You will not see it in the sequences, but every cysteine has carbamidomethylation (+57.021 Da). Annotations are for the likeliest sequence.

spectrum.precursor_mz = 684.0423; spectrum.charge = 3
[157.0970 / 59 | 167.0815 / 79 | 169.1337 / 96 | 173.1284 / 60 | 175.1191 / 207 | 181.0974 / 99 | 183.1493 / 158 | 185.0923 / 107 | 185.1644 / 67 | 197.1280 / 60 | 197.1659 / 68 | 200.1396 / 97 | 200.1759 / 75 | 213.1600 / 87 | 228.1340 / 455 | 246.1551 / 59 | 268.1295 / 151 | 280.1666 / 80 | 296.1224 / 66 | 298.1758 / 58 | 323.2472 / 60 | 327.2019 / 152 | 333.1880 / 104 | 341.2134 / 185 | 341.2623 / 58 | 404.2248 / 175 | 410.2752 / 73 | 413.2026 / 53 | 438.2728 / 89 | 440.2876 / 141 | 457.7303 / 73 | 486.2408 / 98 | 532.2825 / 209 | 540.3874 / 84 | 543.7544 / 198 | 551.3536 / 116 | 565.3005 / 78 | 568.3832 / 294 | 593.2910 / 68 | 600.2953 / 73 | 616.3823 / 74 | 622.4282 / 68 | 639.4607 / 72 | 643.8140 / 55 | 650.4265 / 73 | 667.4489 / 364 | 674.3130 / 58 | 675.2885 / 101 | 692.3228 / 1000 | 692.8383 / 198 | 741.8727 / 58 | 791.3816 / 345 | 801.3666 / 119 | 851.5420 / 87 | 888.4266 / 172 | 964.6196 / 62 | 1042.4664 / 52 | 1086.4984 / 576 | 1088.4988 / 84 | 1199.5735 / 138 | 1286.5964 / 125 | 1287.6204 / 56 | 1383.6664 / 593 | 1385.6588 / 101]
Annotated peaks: 175.1191 is y1; 246.1551 is y2; 333.1880 is y3; 404.2248 is y4; 532.2825 is y5; 692.3228 is y6; 791.3816 is y7; 888.4266 is y8; 486.2408 is y9++; 1086.4984 is y10; 543.7544 is y10++; 1199.5735 is y11; 600.2953 is y11++; 643.8140 is y12++; 1383.6664 is y13; 741.8727 is y14++; 568.3832 is b5; 667.4489 is b6; 851.5420 is b8; 964.6196 is b9; 675.2885 is y6-NH3; 323.2472 is b3-H2O; 438.2728 is b4-NH3; 551.3536 is b5-NH3; 650.4265 is b6-NH3; 200.1759 is a2; 540.3874 is a5; 157.0970 is internal-PS-CO; 167.0815 is internal-PS-H2O; 169.1337 is internal-VP-CO; 181.0974 is internal-T[Dehydrated]P; 185.0923 is internal-PS; 185.1644 is internal-VL-CO; 197.1280 is internal-VP; 200.1396 is internal-LN-CO; 213.1600 is internal-VL; 228.1340 is internal-LN; 280.1666 is internal-T[Dehydrated]PV; 296.1224 is internal-DT[Dehydrated]P; 298.1758 is internal-PSL; 327.2019 is internal-VLN; 413.2026 is internal-PSLD; 440.2876 is internal-VLNI; 593.2910 is internal-PSLDT[Dehydrated]P
Match: KVLNIVPSLDT[Dehydrated]PVCQASAR
Chance of being right: 80%
Other possibilities: KVLNIVPSLD[Dehydrated]TPVCQASAR (confidence 10%)
Positional isomers that this scan does not fully resolve.
Protein: Thiol peroxidase (tpx, Q1LIT6)
Residues: 47-65
Observed mass: 2049.105 Da

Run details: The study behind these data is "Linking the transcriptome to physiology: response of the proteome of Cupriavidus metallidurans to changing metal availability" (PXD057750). The sample under study is from Cupriavidus metallidurans CH34. Sample details: medium: Tris-buffered mineral salt medium with sodium gluconate. Peptides were produced with trypsin as the protease. Acquisition details: instrument Orbitrap Exploris 480, fragmentation HCD.